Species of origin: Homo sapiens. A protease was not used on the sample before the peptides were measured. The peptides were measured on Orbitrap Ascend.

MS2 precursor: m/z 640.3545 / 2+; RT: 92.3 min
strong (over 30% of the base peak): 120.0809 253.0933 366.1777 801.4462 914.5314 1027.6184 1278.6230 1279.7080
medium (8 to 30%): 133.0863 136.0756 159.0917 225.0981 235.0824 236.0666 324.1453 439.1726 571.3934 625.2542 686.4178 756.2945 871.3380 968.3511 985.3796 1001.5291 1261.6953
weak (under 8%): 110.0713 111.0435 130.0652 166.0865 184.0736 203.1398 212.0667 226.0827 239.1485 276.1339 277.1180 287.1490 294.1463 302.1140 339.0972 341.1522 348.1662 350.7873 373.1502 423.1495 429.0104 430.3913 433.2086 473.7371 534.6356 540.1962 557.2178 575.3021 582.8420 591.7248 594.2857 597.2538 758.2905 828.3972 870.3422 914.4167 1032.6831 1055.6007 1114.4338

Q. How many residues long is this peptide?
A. The peptide has 11 residues.

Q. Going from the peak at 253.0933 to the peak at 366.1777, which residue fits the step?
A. The gap equals 113.0844 and corresponds to leucine or isoleucine (L/I), which has a residue mass of 113.0841.

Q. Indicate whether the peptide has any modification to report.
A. The answer is no.

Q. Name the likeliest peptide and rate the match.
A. DHIIDDALVRL (prob. 99%)

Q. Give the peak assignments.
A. 110.0713 imm(H); 225.0981 a_2; 235.0824 b_2-H2O; 253.0933 b_2; 348.1662 b_3-H2O; 366.1777 b_3; 571.3934 y_5; 582.8420 y_10++; 594.2857 b_5; 686.4178 y_6; 801.4462 y_7; 914.5314 y_8; 1027.6184 y_9; 1279.7080 prec
Another precursor seems to contribute: WHDWMNNQF (2+, m/z 639.26): 166.0865 y_1; 294.1463 y_2; 324.1453 b_2; 439.1726 b_3; 625.2542 b_4; 756.2945 b_5; 870.3422 b_6